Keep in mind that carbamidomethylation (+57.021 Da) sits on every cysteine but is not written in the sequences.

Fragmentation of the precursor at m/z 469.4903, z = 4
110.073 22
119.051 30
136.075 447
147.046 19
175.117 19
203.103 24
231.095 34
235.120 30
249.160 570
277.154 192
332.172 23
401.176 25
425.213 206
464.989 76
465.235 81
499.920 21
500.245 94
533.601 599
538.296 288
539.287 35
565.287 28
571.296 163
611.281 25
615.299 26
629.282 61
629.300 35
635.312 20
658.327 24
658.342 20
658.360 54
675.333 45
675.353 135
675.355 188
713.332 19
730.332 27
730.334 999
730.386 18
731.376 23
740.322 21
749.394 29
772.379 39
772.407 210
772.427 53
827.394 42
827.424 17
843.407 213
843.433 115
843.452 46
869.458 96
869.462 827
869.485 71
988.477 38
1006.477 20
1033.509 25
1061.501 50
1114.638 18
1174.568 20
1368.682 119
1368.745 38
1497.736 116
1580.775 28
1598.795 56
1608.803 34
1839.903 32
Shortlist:
* YLTEVERDPPHLSYR, very high, 99%
Chemical formula: C84H127N23O26 | Calculated mass: 1873.9323 Da | Cleavages seen: 11 of 14 | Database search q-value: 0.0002 | From protein: Phosphotransferase (D915_000577, A0A4E0RNQ8) | Residues the ladder does not order: E6-D8, S13-Y14
Peak identities: 175.117 = y_1 | 425.213 = y_3 | 538.296 = y_4 | 675.355 = y_5 | 772.407 = y_6 | 869.462 = y_7 | 635.312 = y_10(2+) | 1368.682 = y_11 | 1497.736 = y_12 | 499.920 = y_12(3+) | 1598.795 = y_13 | 533.601 = y_13(3+) | 571.296 = y_14(3+) | 277.154 = b_2 | 1006.477 = b_8 | 658.327 = y_5-NH3 | 1580.775 = y_13-H2O | 988.477 = b_8-H2O | 249.160 = a_2 | 464.989 = precursor-H2O(4+) | 465.235 = precursor-NH3(4+) | 203.103 = int TE-CO | 231.095 = int TE | 235.120 = int PH | 332.172 = int PPH | 401.176 = int ERD | 500.245 = int VERD | 110.073 = imm. H | 136.075 = imm. Y

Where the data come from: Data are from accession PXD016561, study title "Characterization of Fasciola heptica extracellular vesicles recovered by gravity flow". Taxon: Fasciola hepatica. Protease: trypsin.